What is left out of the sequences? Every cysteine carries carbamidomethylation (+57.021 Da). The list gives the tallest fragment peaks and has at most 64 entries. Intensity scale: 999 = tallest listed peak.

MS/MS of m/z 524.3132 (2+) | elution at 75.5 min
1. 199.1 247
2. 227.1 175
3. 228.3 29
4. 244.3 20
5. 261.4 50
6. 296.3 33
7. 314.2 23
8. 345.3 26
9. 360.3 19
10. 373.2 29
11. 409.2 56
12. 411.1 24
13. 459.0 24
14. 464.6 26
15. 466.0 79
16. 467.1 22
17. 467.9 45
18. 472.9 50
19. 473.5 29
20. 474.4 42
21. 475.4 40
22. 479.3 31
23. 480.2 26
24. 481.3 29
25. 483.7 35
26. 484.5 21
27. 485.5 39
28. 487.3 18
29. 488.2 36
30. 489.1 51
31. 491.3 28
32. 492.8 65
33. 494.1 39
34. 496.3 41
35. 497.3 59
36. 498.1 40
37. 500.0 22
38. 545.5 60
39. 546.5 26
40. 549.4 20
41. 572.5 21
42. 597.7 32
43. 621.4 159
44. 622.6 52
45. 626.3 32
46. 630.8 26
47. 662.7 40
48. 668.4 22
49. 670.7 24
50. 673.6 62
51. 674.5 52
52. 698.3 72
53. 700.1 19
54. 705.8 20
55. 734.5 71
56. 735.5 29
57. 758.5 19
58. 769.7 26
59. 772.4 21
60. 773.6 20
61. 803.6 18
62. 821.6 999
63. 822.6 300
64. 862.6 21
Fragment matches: y2 (261.4); y3 (360.3); y5 (621.4); y6 (734.5); y7 (821.6); b2 (227.1); b3-H2O (296.3); a2 (199.1); y5 iso1 (622.6); y6 iso1 (735.5); y7 iso1 (822.6)
Sequence: LISINFVNK
ID confidence: almost certain, 99%
Mods: none; Monoisotopic mass: 1046.6124 Da; Intensity explained: 54%; Order not shown by the fragments: N5-F6, N8-K9

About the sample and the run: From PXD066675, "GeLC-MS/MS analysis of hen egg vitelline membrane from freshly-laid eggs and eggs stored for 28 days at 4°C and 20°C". Sample source (organism): Gallus gallus. The sample: strain: Lohmann Tradition laying hens; material: egg vitelline membrane; time: 28 days storage; treatment: storage at 20 °C. The protease here was trypsin. Instrument | LTQ Orbitrap Velos. Low-resolution MS/MS; allow 0.5 m/z on fragment masses.